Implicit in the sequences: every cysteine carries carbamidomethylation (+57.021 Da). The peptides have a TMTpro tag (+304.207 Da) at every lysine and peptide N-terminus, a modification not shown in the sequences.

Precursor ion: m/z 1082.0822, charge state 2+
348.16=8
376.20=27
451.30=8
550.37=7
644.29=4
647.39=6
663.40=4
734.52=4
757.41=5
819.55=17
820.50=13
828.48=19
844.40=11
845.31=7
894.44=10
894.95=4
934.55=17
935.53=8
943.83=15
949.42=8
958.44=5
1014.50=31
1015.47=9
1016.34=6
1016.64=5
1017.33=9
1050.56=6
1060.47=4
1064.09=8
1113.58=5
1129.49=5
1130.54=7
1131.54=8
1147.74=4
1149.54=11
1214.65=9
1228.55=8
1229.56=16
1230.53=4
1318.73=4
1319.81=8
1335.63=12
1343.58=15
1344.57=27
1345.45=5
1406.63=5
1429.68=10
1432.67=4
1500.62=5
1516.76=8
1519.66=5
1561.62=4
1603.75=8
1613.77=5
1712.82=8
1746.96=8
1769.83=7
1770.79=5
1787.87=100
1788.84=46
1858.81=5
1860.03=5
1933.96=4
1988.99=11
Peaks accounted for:
- a1, 348.16
- b1, 376.20
- y5, 644.29
- b4, 647.39
- b5, 734.52
- y6, 757.41
- y7, 828.48
- y18²⁺, 894.44
- b8, 949.42
- y9, 1014.50
- y9 13C, 1015.47
- b9, 1050.56
- y10, 1113.58
- b10-H2O, 1131.54
- b10, 1149.54
- y11, 1214.65
- b12, 1335.63
- b13, 1406.63
- y14, 1429.68
- y15, 1516.76
- b14, 1519.66
- y16, 1603.75
- b16, 1746.96
- y18-H2O, 1769.83
- y18, 1787.87
- y18 13C, 1788.84
- b18, 1988.99
Call: APSSSGGTTVGEALNILER (confidence 99%)
Modifications: only the fixed ones | Theoretical neutral mass: 2162.1504 Da | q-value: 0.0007 | From protein: Glutathione hydrolase proenzyme (KY5_6696, A0A291QJS0) | Protein positions: 284-302 | Neutral mass: 2162.150 Da | Specificity: one end was not made by the enzyme

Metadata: Sample from Streptomyces formicae. The sample: material: whole-cell biomass; medium: SFM agar; time: 5 days growth. Protease: trypsin. Tandem mass spectra were obtained on Orbitrap Eclipse by means of CID fragmentation. Low-resolution MS/MS; allow 0.5 m/z on fragment masses.